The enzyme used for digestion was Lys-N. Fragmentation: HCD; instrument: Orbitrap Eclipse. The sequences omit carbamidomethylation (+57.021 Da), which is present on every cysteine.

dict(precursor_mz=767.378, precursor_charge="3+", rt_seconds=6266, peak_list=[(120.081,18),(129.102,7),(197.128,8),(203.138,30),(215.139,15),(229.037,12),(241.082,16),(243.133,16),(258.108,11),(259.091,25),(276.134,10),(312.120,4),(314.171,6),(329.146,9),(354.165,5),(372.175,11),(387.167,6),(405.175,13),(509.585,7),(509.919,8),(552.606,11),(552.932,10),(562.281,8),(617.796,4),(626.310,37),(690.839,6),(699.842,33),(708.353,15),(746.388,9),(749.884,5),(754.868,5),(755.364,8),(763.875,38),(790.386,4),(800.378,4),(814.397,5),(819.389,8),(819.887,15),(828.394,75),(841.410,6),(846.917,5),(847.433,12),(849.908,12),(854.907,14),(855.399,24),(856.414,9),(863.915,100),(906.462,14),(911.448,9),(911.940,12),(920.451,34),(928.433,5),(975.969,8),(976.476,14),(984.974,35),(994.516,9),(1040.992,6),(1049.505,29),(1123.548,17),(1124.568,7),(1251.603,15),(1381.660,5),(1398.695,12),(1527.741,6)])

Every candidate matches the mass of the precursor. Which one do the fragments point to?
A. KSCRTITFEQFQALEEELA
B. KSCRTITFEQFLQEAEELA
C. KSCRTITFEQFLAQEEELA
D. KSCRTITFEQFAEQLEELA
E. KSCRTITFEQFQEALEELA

E, i.e. KSCRTITFEQFQEALEELA.

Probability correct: 99%
Fragment matches:
mz,ion
120.081,imm(F)
197.128,internal TI-H2O
203.138,y2
215.139,internal TI
241.082,internal EE-H2O
243.133,internal LE
258.108,internal EQ
259.091,internal EE
276.134,internal QF
314.171,y3-H2O
329.146,internal QEA
354.165,internal LEE-H2O
372.175,internal LEE
387.167,internal FEQ-H2O
405.175,internal FEQ
562.281,b9 2+
617.796,b10-NH3 2+
626.310,b10 2+
690.839,b11-H2O 2+
699.842,b11 2+
746.388,b6
754.868,b12-H2O 2+
755.364,b12-NH3 2+
763.875,b12 2+
819.389,b13-H2O 2+
819.887,b13-NH3 2+
828.394,b13 2+
847.433,b7
854.907,b14-H2O 2+
855.399,b14-NH3 2+
863.915,b14 2+
911.448,b15-H2O 2+
911.940,b15-NH3 2+
920.451,b15 2+
975.969,b16-H2O 2+
976.476,b16-NH3 2+
984.974,b16 2+
994.516,b8
1040.992,b17-NH3 2+
1049.505,y9
1123.548,b9
1251.603,b10
1381.660,b11-NH3
1398.695,b11